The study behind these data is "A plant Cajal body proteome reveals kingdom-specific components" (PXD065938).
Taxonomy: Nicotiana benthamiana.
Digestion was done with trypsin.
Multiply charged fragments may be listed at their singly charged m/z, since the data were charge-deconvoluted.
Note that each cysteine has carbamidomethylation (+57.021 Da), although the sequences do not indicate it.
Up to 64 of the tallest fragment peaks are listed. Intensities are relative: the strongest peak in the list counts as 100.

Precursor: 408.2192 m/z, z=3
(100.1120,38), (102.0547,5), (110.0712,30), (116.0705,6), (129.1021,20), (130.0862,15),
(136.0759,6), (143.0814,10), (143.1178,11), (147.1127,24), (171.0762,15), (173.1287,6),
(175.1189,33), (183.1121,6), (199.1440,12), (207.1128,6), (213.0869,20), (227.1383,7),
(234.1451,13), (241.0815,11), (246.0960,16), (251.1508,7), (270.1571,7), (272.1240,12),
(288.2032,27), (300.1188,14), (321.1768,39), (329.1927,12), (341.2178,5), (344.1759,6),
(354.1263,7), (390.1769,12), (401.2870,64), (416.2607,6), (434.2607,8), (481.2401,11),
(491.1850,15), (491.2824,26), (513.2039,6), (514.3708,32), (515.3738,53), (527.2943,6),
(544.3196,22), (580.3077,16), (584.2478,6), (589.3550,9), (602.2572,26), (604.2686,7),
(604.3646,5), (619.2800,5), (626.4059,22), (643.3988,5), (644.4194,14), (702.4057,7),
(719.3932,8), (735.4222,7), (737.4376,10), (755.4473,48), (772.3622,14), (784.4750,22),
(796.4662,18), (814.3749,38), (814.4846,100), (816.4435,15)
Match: (ac)-QVHPDIGISSK (prob. 80%)
Peak labels:
321.1768 y3
110.0712 Imm-H
491.2824 y5
602.2572 b5-17
147.1127 y1
129.1021 y1-18
816.4435 y8
130.0862 y1-17
171.0762 b1
772.3622 b7-17
234.1451 y2
390.1769 b3-17
143.0814 a1
434.2607 y4
719.3932 y7
604.3646 y6
619.2800 b5